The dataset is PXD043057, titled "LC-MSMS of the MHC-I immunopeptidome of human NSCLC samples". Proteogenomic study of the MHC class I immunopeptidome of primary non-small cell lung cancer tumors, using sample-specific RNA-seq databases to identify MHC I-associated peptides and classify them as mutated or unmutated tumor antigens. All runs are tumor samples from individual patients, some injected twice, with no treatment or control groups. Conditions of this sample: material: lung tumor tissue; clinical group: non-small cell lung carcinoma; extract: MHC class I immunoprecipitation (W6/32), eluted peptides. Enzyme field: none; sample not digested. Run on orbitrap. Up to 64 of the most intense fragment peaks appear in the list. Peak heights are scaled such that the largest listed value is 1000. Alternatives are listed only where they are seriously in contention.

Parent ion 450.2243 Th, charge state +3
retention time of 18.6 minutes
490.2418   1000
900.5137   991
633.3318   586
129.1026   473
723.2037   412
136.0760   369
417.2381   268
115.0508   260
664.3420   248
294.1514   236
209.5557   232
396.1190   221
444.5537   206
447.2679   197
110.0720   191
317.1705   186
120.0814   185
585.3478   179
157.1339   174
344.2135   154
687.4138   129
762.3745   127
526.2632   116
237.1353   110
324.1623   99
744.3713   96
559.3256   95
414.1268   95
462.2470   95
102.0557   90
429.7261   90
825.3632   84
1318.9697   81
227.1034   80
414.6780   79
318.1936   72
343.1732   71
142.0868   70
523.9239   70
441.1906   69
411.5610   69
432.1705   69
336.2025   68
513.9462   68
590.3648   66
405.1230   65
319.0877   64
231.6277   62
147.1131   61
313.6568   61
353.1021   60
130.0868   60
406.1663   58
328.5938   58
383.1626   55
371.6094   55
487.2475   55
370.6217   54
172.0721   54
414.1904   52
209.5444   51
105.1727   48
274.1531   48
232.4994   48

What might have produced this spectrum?
GREFPEGEGRSK
Est. probability: 0.99

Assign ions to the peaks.
102.0557 → imm E
120.0814 → imm F
129.1026 → y1-H2O+
130.0868 → y1-NH3+
147.1131 → y1+
294.1514 → b5++
317.1705 → y6++
343.1732 → b3+
444.5537 → precursor-NH3+++
447.2679 → y4+
462.2470 → a4+
490.2418 → b4+
633.3318 → y6+
744.3713 → y7-H2O+
762.3745 → y7+

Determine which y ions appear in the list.
y1, y4, y6 and y7.

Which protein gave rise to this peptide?
Interferon-induced, double-stranded RNA-activated protein kinase (EIF2AK2, P19525), residues 49 to 60.

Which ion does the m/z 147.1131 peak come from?
m/z 147.1131: y1+, the last residue (K), charge 1+.

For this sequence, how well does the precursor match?
Referenced to the computed m/z of 450.2250, the error is -1.5 ppm.